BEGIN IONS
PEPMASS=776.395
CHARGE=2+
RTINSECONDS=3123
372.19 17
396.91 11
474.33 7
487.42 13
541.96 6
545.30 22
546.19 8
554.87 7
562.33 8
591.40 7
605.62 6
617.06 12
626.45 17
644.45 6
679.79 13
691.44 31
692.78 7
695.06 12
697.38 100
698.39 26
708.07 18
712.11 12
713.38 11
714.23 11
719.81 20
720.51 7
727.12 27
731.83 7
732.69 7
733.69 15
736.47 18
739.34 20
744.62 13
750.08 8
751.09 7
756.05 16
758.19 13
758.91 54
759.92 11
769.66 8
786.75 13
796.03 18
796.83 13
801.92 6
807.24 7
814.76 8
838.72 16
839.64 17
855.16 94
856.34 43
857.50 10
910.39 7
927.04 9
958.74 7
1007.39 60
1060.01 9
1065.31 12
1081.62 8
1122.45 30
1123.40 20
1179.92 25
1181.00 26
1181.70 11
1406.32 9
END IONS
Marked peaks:
697.38	y6
855.16	b8
1007.39	y9
856.34	b8 13C
691.44	y12^2
1122.45	y10
698.39	y6 13C
545.30	b5
1123.40	y10 13C
372.19	y3
756.05	b7
1065.31	b10
546.19	b5 13C
910.39	y8
Assignment: VAMQDPNVPIDPQK [very high, 99%]
Mods: none | Chemical formula: C67H110N18O22S | Calculated mass: 1550.7763 Da | Cleavages seen: 8 of 13 | Measured neutral mass: 1550.775 Da | Order taken from the database: V1-A2, M3-Q4, P9-I10, P12-K14

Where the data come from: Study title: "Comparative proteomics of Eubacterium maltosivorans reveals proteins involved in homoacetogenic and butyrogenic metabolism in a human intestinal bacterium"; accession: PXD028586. Source organism: Eubacterium maltosivorans. Protease for the digest: trypsin. Instrument: LTQ Orbitrap, CID. The fragment scans are low resolution (about ±0.5 m/z).